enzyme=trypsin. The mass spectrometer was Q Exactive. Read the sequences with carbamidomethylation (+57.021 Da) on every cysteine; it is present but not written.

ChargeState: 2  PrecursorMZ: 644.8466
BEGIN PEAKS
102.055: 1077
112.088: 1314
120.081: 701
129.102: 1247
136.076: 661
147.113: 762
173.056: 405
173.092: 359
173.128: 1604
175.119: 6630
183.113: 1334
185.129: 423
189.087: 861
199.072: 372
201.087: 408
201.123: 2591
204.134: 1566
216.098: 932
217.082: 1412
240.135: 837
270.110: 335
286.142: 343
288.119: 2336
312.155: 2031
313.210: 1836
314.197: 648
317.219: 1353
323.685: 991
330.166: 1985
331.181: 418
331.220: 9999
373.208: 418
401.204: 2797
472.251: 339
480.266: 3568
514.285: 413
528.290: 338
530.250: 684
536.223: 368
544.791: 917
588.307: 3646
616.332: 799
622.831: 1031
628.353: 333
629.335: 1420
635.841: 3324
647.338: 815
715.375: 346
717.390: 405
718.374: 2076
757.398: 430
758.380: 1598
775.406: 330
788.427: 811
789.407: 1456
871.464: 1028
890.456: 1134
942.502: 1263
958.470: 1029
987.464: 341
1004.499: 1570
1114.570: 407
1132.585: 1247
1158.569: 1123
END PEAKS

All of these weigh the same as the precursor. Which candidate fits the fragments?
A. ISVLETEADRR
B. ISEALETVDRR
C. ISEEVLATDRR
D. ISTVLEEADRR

The answer is ISEALETVDRR, option B.

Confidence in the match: 0.99
Peak annotations:
331.220	y2
175.119	y1
588.307	y10²⁺
480.266	y8²⁺
635.841	p-H2O²⁺
401.204	b4
201.123	b2
288.119	int SEA
312.155	b3-H2O
330.166	b3
313.210	y2-H2O
173.128	a2
758.380	y6-NH3
629.335	y5-NH3
217.082	int SE
183.113	b2-H2O
112.088	immonium R-NH3
942.502	y8-NH3
1158.569	y10-NH3
102.055	immonium E
958.470	b9
871.464	y7-NH3
323.685	y5²⁺
544.791	y9²⁺
189.087	int SE-CO
314.197	y2-NH3
757.398	y6-H2O
185.129	int AL
373.208	a4
514.285	b5
201.087	int EA
1114.570	b10
199.072	int SE-H2O
173.092	int EA-CO
472.251	int TVDR
528.290	y4-NH3
270.110	int SEA-H2O
628.353	y5-H2O
775.406	y6